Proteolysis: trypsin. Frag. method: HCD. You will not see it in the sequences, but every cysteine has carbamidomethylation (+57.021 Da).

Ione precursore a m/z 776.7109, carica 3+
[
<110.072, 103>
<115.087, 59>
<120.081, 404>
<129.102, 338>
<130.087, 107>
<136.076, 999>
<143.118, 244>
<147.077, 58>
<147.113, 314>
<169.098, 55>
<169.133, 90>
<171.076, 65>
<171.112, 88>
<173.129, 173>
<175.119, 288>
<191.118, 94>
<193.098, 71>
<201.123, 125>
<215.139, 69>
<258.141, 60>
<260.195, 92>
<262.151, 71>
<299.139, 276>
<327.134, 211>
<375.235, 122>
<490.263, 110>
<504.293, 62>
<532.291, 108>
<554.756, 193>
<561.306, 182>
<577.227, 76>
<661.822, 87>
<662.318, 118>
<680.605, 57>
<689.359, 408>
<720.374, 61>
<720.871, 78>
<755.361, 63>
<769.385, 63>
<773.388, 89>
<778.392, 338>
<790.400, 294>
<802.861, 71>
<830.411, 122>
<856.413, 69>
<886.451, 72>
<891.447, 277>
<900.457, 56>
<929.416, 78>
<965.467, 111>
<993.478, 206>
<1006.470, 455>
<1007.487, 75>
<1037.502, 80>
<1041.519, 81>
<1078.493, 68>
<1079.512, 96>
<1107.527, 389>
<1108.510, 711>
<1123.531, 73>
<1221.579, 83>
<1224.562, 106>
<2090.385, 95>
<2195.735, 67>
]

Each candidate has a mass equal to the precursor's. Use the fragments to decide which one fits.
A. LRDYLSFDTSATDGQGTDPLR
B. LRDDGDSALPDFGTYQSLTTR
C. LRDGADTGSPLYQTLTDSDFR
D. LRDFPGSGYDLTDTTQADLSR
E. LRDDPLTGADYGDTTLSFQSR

Choice D, LRDFPGSGYDLTDTTQADLSR. Ion types: b and y; matched: 1 for A, 1 for B, 1 for C, 18 for D and 2 for E.

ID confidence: high, 99%
What each peak is: imm. F 120.081; imm. Y 136.076; internal LS-CO 173.129; y1 175.119; internal LS 201.123; internal LT 215.139; y2 262.151; y3 375.235; y4 490.263; a4 504.293; b4 532.291; b10²⁺ 554.756; y5 561.306; internal PGSGYD 577.227; b12²⁺ 661.822; b12²⁺+i 662.318; y6 689.359; b7 773.388; y7 790.400; b8 830.411; y8 891.447; b9 993.478; y9 1006.470; y10 1107.527; b10 1108.510; b11 1221.579